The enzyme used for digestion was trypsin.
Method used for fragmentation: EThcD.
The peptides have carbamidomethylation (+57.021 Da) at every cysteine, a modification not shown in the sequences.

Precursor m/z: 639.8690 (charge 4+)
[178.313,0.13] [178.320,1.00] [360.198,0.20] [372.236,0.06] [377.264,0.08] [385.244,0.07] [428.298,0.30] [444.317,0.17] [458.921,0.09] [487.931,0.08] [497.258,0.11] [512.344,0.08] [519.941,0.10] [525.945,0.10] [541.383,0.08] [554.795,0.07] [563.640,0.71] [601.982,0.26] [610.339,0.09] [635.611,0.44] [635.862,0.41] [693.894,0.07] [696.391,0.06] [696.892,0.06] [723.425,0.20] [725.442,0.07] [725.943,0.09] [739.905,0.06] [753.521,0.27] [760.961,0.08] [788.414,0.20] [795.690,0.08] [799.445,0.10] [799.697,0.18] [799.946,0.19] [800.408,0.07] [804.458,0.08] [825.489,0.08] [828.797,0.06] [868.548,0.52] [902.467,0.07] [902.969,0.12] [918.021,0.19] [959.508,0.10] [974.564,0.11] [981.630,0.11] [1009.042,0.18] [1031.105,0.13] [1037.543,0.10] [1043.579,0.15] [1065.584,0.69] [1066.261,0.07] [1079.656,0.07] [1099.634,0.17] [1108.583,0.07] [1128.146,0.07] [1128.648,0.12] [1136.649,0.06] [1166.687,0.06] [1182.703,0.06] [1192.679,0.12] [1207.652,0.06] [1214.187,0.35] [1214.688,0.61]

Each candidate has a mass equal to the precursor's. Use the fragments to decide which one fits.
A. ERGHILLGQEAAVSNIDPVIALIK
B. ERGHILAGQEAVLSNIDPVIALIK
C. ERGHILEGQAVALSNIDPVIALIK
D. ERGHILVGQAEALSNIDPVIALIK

The peptide is ERGHILEGQAVALSNIDPVIALIK (C).

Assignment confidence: 0.99
What each peak is: [(360.198, "c3"), (377.264, "y7++"), (428.298, "z4"), (444.317, "y4"), (458.921, "b13+++"), (487.931, "b14+++"), (497.258, "c4"), (525.945, "b15+++"), (541.383, "z5"), (554.795, "c10++"), (563.640, "b16+++"), (601.982, "b17+++"), (610.339, "c5"), (635.611, "prec-NH3++++"), (635.862, "prec-NH3++++ isotope"), (696.391, "c13++"), (696.892, "c13++ isotope"), (723.425, "c6"), (725.442, "z14++"), (725.943, "z14++ isotope"), (739.905, "c14++"), (753.521, "y7"), (760.961, "z15++"), (788.414, "b15++"), (804.458, "z23+++"), (868.548, "y8"), (902.467, "b17++"), (902.969, "b17++ isotope"), (918.021, "z18++"), (959.508, "c18++"), (974.564, "z19++"), (981.630, "y9"), (1009.042, "c19++"), (1031.105, "z20++"), (1037.543, "c9"), (1065.584, "c20++"), (1079.656, "z10"), (1099.634, "z21++"), (1108.583, "c10"), (1128.146, "z22++"), (1128.648, "z22++ isotope"), (1166.687, "z11"), (1182.703, "y11"), (1207.652, "c11")]